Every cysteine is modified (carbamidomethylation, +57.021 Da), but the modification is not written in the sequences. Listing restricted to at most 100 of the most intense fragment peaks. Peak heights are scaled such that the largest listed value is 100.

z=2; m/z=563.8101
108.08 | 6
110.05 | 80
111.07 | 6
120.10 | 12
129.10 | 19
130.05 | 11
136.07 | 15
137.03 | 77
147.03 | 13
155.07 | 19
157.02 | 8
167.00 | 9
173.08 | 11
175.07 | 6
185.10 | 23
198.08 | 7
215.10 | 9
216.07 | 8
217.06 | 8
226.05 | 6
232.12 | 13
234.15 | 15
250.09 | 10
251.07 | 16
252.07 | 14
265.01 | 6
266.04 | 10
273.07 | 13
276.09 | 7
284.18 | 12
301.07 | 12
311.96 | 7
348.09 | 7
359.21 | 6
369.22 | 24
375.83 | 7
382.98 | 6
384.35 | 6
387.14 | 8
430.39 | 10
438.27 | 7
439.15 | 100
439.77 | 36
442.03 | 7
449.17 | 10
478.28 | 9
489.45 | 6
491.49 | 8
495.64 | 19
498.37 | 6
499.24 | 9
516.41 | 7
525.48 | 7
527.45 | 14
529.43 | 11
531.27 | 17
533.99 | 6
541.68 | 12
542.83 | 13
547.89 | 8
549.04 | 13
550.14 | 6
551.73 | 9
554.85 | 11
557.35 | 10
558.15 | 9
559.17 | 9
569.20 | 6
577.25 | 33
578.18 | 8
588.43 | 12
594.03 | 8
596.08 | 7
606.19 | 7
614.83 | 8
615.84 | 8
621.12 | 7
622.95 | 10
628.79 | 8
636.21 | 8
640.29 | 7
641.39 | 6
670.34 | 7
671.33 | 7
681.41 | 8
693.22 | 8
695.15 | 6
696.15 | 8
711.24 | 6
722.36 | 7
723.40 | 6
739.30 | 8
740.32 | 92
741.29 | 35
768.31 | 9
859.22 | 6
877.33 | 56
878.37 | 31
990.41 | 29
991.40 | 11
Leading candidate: K[+8.0142]LHYQTYR[+10.0083]
Estimated confidence: 0.99
Other possibilities: none close
Modified residues: a heavy SILAC label on K1 and a heavy SILAC label on R8
Elemental formula: C39[13C]12H77N9[15N]6O13
Mass error: +0.6 ppm
Matched intensity: 44%
Residues whose order the peaks leave open: none
Fragment annotation:
mz,ion
439.15,y6²⁺
740.32,y5
110.05,immonium H
877.33,y6
741.29,y5 M+1
577.25,y4
878.37,y6 M+1
990.41,y7
369.22,b3-H2O
185.10,y1
136.07,immonium Y
232.12,b2-H2O
554.85,precursor-H2O²⁺
991.40,y7 M+1
250.09,b2
449.17,y3
167.00,y1-H2O
387.14,b3
578.18,y4 M+1
348.09,y2
722.36,y5-H2O
359.21,a3

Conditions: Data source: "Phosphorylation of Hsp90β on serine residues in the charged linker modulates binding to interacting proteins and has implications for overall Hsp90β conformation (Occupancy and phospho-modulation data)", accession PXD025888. The sample analysed here came from Homo sapiens. The data come from Orbitrap Fusion. Low-resolution MS/MS; allow 0.5 m/z on fragment masses.